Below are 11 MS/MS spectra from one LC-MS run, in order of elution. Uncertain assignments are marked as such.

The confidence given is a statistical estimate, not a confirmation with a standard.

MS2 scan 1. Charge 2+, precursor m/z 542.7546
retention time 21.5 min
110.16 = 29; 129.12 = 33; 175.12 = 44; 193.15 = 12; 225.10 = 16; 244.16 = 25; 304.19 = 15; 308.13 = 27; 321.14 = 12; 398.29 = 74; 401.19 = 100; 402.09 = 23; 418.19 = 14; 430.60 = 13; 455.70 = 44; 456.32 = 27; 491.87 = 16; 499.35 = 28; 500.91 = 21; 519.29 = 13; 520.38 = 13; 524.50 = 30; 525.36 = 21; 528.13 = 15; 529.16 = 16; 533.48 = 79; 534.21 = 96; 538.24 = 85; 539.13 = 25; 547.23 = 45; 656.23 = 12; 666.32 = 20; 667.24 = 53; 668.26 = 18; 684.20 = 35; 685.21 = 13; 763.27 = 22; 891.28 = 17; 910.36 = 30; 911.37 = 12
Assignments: y1 at 175.12, y2 at 304.19, y3 at 401.19, y4 at 538.24, y5 at 667.24, y6++ at 398.29, y8++ at 499.35, b4 at 418.19, b5 at 547.23, b6 at 684.20, b5-H2O at 529.16, b6-H2O at 666.32, b7-H2O at 763.27, a6 at 656.23, y7++ or b8++ at 455.70, b8 or y7 at 910.36, parent-H2O++ at 534.21, imm. H at 110.16, y3 M+1 at 402.09, y4 M+1 at 539.13, y5 M+1 at 668.26, b6 M+1 at 685.21
Candidate: SSDKQ[+0.9840]HPER (99%)

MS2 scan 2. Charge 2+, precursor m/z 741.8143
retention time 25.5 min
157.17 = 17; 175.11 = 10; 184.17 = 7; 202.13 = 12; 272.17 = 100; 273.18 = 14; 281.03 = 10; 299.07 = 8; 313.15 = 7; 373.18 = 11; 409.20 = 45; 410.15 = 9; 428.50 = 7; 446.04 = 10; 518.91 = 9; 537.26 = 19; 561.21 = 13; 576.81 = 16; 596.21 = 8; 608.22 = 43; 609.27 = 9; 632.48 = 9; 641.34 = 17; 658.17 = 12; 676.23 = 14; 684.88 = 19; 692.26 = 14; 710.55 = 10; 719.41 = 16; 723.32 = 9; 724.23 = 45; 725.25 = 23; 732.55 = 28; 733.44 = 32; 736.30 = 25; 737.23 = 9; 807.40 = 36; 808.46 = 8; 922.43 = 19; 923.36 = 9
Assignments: y1 at 175.11, y2 at 272.17, y3 at 409.20, y4 at 537.26, y5 at 608.22, y6 at 736.30, y7 at 807.40, y8 at 922.43, y10++ at 576.81, y11++ at 641.34, y12++ at 684.88, b2 at 202.13, b4 at 446.04, b5 at 561.21, b6 at 676.23, y1-H2O at 157.17, b2-H2O at 184.17, b3-H2O at 313.15, b6-H2O at 658.17, y3 M+1 at 410.15, y5 M+1 at 609.27, y6 M+1 at 737.23, y7 M+1 at 808.46, y8 M+1 at 923.36
Candidate: [+57.0215]-GSEDDDAQAQHPR (90%)

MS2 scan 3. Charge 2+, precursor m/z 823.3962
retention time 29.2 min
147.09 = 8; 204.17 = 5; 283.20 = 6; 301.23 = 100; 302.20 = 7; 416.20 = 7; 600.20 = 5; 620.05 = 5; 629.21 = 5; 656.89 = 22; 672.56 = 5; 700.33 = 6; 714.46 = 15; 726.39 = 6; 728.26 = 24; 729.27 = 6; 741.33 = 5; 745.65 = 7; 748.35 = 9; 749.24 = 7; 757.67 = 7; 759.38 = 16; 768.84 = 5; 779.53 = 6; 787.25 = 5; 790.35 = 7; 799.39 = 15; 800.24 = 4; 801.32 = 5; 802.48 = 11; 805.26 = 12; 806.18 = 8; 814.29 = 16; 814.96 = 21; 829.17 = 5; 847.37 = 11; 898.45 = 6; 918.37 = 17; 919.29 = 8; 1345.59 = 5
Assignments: y1 at 147.09, y2 at 204.17, y3 at 301.23, y4 at 416.20, y7 at 728.26, y8 at 799.39, y9 at 898.45, y13++ at 656.89, y14++ at 714.46, b6 at 620.05, b7 at 748.35, b8 at 847.37, b9 at 918.37, b13 at 1345.59, y3-H2O at 283.20, parent-H2O++ at 814.29, y7 M+1 at 729.27, y8 M+1 at 800.24, b9 M+1 at 919.29
Candidate: MSN[+0.9840]GNDKVAPSKDPGK (95%)

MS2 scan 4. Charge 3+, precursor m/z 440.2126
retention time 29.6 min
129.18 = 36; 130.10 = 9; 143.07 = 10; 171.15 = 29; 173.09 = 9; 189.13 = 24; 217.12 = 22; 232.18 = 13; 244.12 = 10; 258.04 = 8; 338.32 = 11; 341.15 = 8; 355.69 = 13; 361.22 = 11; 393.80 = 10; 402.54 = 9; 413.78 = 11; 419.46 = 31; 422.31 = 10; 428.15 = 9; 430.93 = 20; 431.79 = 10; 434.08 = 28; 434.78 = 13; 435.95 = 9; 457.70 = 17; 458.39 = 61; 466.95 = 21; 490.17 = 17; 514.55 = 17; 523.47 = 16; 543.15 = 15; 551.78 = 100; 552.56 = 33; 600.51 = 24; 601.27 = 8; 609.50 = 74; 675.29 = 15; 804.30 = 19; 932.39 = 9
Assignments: y2 at 232.18, y3 at 361.22, y4 at 490.17, y5 at 675.29, y5++ at 338.32, y6 at 804.30, y7 at 932.39, y7++ at 466.95, y8++ at 523.47, y9++ at 551.78, y10++ at 609.50, b2 at 217.12, b5++ at 258.04, y6-H2O++ at 393.80, y7-H2O++ at 457.70, a2 at 189.13
Candidate: TDGLQEK[+57.0215]EEGR (75%)

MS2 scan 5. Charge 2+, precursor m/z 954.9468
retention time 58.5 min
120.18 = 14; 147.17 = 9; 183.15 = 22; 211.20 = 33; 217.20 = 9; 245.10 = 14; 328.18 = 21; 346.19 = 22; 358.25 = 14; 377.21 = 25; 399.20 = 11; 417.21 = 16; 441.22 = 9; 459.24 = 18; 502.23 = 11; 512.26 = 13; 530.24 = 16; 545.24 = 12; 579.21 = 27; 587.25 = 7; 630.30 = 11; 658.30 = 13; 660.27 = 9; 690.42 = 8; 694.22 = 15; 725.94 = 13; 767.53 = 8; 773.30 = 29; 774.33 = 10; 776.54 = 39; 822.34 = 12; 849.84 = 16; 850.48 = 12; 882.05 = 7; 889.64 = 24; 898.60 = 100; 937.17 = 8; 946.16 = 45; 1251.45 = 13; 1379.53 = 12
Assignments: y1 at 147.17, y3 at 377.21, y5 at 579.21, y6 at 694.22, y7 at 822.34, y11 at 1251.45, y13 at 1379.53, y13++ at 690.42, y14++ at 725.94, y15++ at 776.54, y16++ at 849.84, y17++ at 898.60, b2 at 211.20, b3 at 358.25, b4 at 459.24, b5 at 530.24, b6 at 587.25, b7 at 658.30, b8 at 773.30, b17++ at 882.05, b4-H2O at 441.22, b5-H2O at 512.26, a2 at 183.15, a5 at 502.23, a7 at 630.30, parent-H2O++ at 946.16, imm. F at 120.18, b8 M+1 at 774.33
Candidate: LPFTAGAN[+0.9840]GEQKDSDTEK (85%) or LPFTAGANGEQ[+0.9840]KDSDTEK (10%)
Positional isomers that this scan does not fully resolve.

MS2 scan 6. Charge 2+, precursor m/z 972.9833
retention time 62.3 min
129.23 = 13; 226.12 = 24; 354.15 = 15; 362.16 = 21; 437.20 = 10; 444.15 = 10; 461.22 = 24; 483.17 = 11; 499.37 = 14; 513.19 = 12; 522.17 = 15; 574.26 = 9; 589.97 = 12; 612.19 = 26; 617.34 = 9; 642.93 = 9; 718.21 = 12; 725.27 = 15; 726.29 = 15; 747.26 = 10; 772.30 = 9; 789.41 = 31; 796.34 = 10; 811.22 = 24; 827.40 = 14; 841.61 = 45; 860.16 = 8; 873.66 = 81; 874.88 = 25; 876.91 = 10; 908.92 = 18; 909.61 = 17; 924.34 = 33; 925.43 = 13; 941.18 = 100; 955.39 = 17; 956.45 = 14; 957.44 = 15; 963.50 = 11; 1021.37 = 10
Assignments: y4 at 522.17, y8 at 924.34, y9 at 1021.37, y15++ at 873.66, y16++ at 908.92, y7 or b7 at 811.22, y8 M+1 at 925.43
Candidate: KAPQQEELPLSSDM[+15.9949]VEK (80%)

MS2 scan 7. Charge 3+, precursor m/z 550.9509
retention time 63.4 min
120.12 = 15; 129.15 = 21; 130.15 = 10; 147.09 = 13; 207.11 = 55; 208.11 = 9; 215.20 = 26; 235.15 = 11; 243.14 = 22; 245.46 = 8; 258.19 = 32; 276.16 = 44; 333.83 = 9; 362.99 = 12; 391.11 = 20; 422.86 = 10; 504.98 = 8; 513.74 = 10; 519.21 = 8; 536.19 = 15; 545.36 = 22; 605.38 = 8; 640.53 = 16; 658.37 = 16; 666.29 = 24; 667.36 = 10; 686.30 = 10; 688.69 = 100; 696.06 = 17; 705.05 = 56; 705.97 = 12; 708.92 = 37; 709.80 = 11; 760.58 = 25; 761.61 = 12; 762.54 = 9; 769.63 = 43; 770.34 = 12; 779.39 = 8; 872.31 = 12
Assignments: y1 at 147.09, y2 at 276.16, y3 at 391.11, y4 at 519.21, y5 at 666.29, y5++ at 333.83, y6 at 779.39, y9++ at 640.53, y10++ at 705.05, y11++ at 769.63, b2 at 243.14, b5 at 686.30, b6 at 872.31, b10++ at 688.69, y1-H2O at 129.15, imm. F at 120.12, y5 M+1 at 667.36
Candidate: LEEK[+57.0215]EWLFKDEK (65%) or LEEKE[+57.0215]WLFKDEK (5%)
Positional isomers that this scan does not fully resolve.

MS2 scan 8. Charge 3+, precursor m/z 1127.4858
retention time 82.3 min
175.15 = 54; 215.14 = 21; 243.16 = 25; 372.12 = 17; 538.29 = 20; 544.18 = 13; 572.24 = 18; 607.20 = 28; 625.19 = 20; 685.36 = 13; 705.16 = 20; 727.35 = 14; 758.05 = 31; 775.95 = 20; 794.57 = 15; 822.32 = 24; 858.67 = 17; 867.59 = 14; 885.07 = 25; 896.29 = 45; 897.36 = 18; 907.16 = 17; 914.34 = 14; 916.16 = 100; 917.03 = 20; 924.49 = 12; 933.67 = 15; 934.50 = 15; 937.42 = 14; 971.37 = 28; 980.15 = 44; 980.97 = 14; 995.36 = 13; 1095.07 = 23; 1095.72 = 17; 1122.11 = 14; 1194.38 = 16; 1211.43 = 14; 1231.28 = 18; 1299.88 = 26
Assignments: y1 at 175.15, y4 at 538.29, y5 at 705.16, y7 at 907.16, y13++ at 775.95, y23+++ at 937.42, b2 at 243.16, b3 at 372.12, b5 at 572.24, b6 at 685.36, b7 at 822.32, b12++ at 758.05, b14++ at 858.67, b15++ at 916.16, b16++ at 980.15, b20++ at 1194.38, y5-H3PO4 at 607.20, y8-H3PO4 at 896.29, y9-H3PO4 at 995.36, y11-H3PO4 at 1211.43, y16-H3PO4++ at 885.07, y21-H3PO4++ at 1231.28, y22-H3PO4++ at 1299.88, a2 at 215.14, a5 at 544.18, parent-H3PO4+++ at 1095.07, y8-H3PO4 M+1 at 897.36
Candidate: LEEEALHEYREDSNDKISEVSSDS[+79.9663]FTDR (75%) or LEEEALHEYREDSNDKISEVSS[+79.9663]DSFTDR (10%)
Positional isomers that this scan does not fully resolve.

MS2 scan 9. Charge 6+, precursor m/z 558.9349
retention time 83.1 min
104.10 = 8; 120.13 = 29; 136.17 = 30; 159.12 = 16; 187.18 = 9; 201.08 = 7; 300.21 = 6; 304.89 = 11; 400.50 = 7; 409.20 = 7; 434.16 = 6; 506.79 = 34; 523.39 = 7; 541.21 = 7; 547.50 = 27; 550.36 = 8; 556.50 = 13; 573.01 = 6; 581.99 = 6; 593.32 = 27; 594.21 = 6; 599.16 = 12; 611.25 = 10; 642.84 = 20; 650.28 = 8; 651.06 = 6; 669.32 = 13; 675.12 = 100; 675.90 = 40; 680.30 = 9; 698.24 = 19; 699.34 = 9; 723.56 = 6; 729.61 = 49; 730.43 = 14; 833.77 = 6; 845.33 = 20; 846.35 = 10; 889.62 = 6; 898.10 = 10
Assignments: y4++ at 304.89, y10++ at 650.28, y13++ at 833.77, y13+++ at 556.50, y14++ at 898.10, y14+++ at 599.16, y15+++ at 642.84, y16+++ at 675.12, b5 at 611.25, b6 at 698.24, b7 at 845.33, b6-H2O at 680.30, y17+++ or b18+++ at 729.61, imm. M at 104.10, imm. F at 120.13, imm. Y at 136.17, b6 M+1 at 699.34, b7 M+1 at 846.35
Candidate: LRPEDSFMSVYPMQTEHHQTPLDYNRR isolated at M+1 (90%)

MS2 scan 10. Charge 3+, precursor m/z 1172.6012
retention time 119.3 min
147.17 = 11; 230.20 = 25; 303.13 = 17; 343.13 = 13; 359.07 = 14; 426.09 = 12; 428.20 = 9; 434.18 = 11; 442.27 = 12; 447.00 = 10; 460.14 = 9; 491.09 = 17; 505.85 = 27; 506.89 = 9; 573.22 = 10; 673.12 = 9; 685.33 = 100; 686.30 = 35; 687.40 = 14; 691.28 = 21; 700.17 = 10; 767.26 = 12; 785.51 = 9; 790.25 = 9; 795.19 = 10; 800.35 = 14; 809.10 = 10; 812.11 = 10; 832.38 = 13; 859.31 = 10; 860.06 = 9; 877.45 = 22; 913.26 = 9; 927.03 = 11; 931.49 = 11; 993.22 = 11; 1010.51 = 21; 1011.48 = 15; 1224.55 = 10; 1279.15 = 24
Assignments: y6 at 685.33, y6++ at 343.13, y7 at 800.35, y9 at 1010.51, y9++ at 505.85, y11 at 1224.55, y24++ at 1279.15, b2 at 230.20, b3 at 359.07, b4 at 460.14, b7 at 832.38, b5-H2O at 573.22, y6 M+1 at 686.30, y9 M+1 at 1011.48
Candidate: TQETMLQQRPSVFQGTN[+0.9840]GTSVITPLDPTAQLR (55%) or TQETMLQQRPSVFQGTNGTSVITPLDPTAQLR isolated at M+1 (20%) or TQETMLQQRPSVFQ[+0.9840]GTNGTSVITPLDPTAQLR (5%)

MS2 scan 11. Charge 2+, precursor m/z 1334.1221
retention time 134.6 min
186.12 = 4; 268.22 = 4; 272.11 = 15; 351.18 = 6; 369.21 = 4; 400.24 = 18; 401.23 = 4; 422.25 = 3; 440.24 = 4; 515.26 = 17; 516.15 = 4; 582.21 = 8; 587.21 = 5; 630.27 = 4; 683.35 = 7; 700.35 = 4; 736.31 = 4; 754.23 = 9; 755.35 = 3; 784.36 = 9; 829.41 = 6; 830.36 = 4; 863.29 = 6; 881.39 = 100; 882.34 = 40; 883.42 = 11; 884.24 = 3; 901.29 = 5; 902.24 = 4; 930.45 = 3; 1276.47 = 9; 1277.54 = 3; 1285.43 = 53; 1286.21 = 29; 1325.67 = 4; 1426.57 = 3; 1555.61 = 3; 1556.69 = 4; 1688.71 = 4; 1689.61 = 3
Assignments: y2 at 272.11, y3 at 400.24, y4 at 515.26, y5 at 630.27, y7 at 784.36, y8 at 881.39, b2 at 186.12, b6 at 582.21, b7 at 683.35, b8 at 754.23, b9 at 901.29, b14 at 1556.69, y13-H3PO4 at 1426.57, y14-H3PO4 at 1555.61, b8-H2O at 736.31, b16-H3PO4 at 1688.71, parent-H3PO4++ at 1285.43, y3 M+1 at 401.23, y4 M+1 at 516.15, b8 M+1 at 755.35, y8 M+1 at 882.34, b16-H3PO4 M+1 at 1689.61
Candidate: GQEPGLTAFLEVS[+79.9663]FTEPPGDDKPR (80%) or GQEPGLTAFLEVSFT[+79.9663]EPPGDDKPR (15%)
Positional isomers that this scan does not fully resolve.

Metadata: Digest: trypsin. The experiment used HCD for fragmentation. Fragments were measured at unit resolution, so match them within 0.5 m/z.